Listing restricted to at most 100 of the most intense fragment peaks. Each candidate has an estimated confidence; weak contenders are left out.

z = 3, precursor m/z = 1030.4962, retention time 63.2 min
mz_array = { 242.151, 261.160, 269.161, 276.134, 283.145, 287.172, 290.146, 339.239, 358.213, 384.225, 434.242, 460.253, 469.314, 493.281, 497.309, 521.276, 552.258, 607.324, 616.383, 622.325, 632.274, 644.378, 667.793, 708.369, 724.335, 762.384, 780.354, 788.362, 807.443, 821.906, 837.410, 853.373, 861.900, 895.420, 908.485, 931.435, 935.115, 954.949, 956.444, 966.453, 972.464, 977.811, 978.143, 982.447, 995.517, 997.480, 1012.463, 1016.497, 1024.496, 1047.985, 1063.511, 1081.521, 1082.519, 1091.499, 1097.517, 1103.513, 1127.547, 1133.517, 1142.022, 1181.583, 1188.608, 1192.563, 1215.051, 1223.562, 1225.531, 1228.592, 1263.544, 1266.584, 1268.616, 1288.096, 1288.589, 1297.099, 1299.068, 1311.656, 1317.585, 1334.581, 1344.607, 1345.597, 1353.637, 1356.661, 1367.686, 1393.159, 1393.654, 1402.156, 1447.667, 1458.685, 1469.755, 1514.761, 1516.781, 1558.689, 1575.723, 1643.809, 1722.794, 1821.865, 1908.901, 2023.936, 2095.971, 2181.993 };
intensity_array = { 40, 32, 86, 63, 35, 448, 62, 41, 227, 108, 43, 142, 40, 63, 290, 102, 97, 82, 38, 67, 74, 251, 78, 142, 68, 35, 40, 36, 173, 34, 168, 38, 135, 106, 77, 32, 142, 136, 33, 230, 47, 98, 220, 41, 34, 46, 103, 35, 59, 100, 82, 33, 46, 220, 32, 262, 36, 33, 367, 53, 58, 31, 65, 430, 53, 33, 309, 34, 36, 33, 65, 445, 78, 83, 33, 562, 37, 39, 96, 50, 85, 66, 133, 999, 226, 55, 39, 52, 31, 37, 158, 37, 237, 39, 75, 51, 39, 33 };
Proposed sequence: TGKPIFYTSADSVFQIAC[+57.0215]HEETFGLDR (very strong, 99%)
Modifications: carbamidomethylation on C18
Mass error: +2.2 ppm
Matched intensity: 86%
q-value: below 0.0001
Protein: Phosphopentomutase (deoB, Q7N931)
Protein positions: 163-189
Taxon: Photorhabdus laumondii
Residues whose order the peaks leave open: T1-G2, G24-L25, D26-R27
Explained peaks: 242.151 QI internal, 261.160 IF internal, 269.161 b3-18, 276.134 FQ internal, 287.172 b3, 290.146 y2, 339.239 KPI internal, 358.213 PIF internal, 384.225 b4, 460.253 y4, 469.314 a5, 497.309 b5, 521.276 PIFY internal, 552.258 y9^2, 607.324 y5, 616.383 a6, 622.325 PIFYT internal, 632.274 y10^2, 644.378 b6, 667.793 y11^2, 708.369 y6, 724.335 y12^2, 788.362 y13^2, 807.443 b7, 821.906 b15^2, 837.410 y7, 861.900 y14^2, 908.485 b8, 935.115 y24^3, 954.949 y16^2, 966.453 y8, 977.811 y25^3, 978.143 y25^3 iso1, 995.517 b9, 1012.463 y17^2, 1024.496 precursor-18^3, 1047.985 y18^2, 1091.499 y19^2, 1103.513 y9, 1133.517 y20-17^2, 1142.022 y20^2, 1181.583 b11, 1215.051 y21-17^2, 1223.562 y21^2, 1263.544 y10, 1268.616 b12, 1288.096 y22-18^2, 1288.589 y22-18^2 iso1, 1297.099 y22^2, 1334.581 y11, 1353.637 y23^2, 1367.686 b13, 1393.159 y24-18^2, 1393.654 y24-17^2, 1402.156 y24^2, 1447.667 y12, 1514.761 b14, 1558.689 y13-17, 1575.723 y13, 1722.794 y14, 1821.865 y15, 1908.901 y16, 2023.936 y17, 2181.993 y19

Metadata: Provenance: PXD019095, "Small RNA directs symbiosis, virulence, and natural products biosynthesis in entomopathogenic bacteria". The specimen is from Photorhabdus laumondii. Digestion protease: trypsin. Acquisition instrument: Q Exactive.